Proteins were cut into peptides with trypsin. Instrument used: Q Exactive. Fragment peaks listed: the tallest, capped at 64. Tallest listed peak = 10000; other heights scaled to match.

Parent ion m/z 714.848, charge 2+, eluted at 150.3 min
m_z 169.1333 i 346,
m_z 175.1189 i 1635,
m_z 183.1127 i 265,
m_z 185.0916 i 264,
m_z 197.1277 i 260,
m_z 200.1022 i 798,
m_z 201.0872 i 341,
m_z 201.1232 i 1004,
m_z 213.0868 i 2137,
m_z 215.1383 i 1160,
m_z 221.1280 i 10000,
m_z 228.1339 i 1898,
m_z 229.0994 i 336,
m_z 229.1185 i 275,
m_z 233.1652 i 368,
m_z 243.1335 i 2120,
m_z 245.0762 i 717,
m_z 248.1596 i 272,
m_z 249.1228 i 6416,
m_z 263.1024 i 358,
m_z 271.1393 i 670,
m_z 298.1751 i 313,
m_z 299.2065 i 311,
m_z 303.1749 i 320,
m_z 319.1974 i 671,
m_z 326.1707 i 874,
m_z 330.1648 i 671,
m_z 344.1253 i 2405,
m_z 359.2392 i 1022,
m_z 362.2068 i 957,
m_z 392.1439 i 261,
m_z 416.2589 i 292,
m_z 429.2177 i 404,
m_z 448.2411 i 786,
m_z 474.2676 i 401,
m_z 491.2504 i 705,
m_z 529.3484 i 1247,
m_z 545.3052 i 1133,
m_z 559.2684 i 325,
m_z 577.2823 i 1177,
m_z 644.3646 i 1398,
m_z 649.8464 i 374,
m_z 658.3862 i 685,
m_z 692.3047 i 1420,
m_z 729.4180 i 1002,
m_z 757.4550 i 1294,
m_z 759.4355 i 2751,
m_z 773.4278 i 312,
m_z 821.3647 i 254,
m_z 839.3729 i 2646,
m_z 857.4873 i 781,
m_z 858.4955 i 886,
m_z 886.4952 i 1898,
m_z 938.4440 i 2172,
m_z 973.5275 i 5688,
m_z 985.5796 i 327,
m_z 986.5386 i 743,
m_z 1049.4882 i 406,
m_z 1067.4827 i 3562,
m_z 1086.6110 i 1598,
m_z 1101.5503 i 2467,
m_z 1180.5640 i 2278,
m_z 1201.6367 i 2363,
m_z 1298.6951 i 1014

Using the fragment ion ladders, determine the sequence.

Since the precursor at m/z 714.848 has charge 2+, its neutral mass is 1427.681 Da.

The y series goes from the C-terminus, and its starting value is water plus a proton (19.018):
y2 248.1596: +229.1418 = maybe K + T; order not shown
y3 319.1974: +71.0378 = A
y4 448.2411: +129.0437 = E
y5 577.2823: +129.0412 = E
y6 692.3047: +115.0224 = D
y7 839.3729: +147.0682 = F
y8 938.4440: +99.0711 = V
y9 1067.4827: +129.0387 = E
y10 1180.5640: +113.0813 = L/I
From the last y ion to the whole peptide (MH+): 248.12 = maybe F + T; order not shown

b series, N-terminal end first, starting from the mass of a proton (1.007):
b2 249.1228: +248.1155 = maybe F + T; order not shown
b3 362.2068: +113.0840 = L/I
b4 491.2504: +129.0436 = E

Putting the steps together: <248.1155>LEVFDEEA<229.1418>. This is not a full sequence. Any L could be I.

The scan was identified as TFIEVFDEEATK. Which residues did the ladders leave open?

- TF: calculated 248.116, observed 248.1155
- TK: calculated 229.143, observed 229.1418
Whole peptide: calculated 1427.682 Da, measured 1427.681.

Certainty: 99%
Labelled peaks: y2 at 248.1596, y3 at 319.1974, y4 at 448.2411, y5 at 577.2823, y6 at 692.3047, y7 at 839.3729, y8 at 938.4440, y9 at 1067.4827, y10 at 1180.5640, b2 at 249.1228, b3 at 362.2068, b4 at 491.2504, y5-H2O at 559.2684, y7-H2O at 821.3647, y9-H2O at 1049.4882, a2 at 221.1280, int(EA) at 201.0872, int(EV-CO) at 201.1232, int(IE-CO) at 215.1383, int(EV) at 229.1185, int(IE) at 243.1335, int(DE) at 245.0762, int(FD) at 263.1024, int(FDE) at 392.1439